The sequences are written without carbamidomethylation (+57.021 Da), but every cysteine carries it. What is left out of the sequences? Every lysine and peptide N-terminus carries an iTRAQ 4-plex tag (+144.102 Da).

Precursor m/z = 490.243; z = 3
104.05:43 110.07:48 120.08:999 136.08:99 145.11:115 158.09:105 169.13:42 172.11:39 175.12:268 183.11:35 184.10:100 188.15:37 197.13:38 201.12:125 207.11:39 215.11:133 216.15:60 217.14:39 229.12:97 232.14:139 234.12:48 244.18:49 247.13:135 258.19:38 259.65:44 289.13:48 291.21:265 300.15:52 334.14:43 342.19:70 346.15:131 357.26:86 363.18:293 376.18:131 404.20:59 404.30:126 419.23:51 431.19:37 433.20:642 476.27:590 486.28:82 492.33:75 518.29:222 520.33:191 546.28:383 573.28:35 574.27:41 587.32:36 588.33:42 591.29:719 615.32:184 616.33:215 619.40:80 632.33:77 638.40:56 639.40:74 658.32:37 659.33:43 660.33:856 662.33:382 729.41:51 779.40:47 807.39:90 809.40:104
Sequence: ACGLNFADLMGR, very strong, 99%
Calculated monoisotopic mass: 1467.7084 Da; Explained intensity: 72%; Bonds covered: 11 of 11; Protein: Synaptic vesicle membrane protein VAT-1 homolog (Vat1, Q62465); Position in protein: 98-109; Protein's organism: Mus musculus; Observed mass: 1467.707 Da; Order not shown by the fragments: none
Fragment assignments: 104.05 -> M immonium | 120.08 -> F immonium | 145.11 -> cleaved tag | 158.09 -> y1-NH3 | 175.12 -> y1 | 188.15 -> a1 | 201.12 -> DL-CO internal | 215.11 -> y2-NH3 | 216.15 -> b1 | 229.12 -> DL internal | 232.14 -> y2 | 300.15 -> ADL internal | 334.14 -> FAD internal | 346.15 -> y3-NH3 | 363.18 -> y3 | 376.18 -> b2 | 431.19 -> ADLM internal | 433.20 -> b3 | 476.27 -> y4 | 518.29 -> a4 | 546.28 -> b4 | 573.28 -> y5-H2O | 574.27 -> y5-NH3 | 591.29 -> y5 | 632.33 -> a5 | 660.33 -> b5 | 662.33 -> y6 | 779.40 -> a6 | 807.39 -> b6 | 809.40 -> y7

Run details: The sample comes from Mus musculus. Conditions of this sample: material: sperm; itraq mix: Cmtm4 knockout and wild type. Digestion protease: trypsin. Instrument: Q Exactive.